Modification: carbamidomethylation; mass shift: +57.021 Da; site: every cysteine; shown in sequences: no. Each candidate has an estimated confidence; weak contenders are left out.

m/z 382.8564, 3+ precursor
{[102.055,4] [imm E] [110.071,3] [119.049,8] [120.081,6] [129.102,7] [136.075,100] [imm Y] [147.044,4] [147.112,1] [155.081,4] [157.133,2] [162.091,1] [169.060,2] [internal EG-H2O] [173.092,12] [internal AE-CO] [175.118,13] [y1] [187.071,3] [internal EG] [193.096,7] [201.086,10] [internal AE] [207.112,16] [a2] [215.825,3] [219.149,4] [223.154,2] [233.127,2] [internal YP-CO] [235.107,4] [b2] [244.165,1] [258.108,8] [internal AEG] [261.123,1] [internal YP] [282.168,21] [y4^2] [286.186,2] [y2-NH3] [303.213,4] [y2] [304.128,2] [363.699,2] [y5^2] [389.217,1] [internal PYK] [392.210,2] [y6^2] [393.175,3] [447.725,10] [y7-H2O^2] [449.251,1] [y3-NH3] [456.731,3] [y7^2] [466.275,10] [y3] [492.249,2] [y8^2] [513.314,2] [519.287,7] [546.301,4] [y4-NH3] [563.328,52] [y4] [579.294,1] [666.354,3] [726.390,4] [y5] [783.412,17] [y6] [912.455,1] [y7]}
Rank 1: YAEGYPYKR
Certainty: almost certain, 99%
Modified residues: none | Elemental formula: C54H75N13O15 | Monoisotopic mass: 1145.5506 Da | Intensity explained: 82% | Backbone bonds with an ion: 8 of 8

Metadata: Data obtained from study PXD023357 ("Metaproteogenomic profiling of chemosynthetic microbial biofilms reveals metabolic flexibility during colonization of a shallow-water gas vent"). Proteolysis was carried out with trypsin.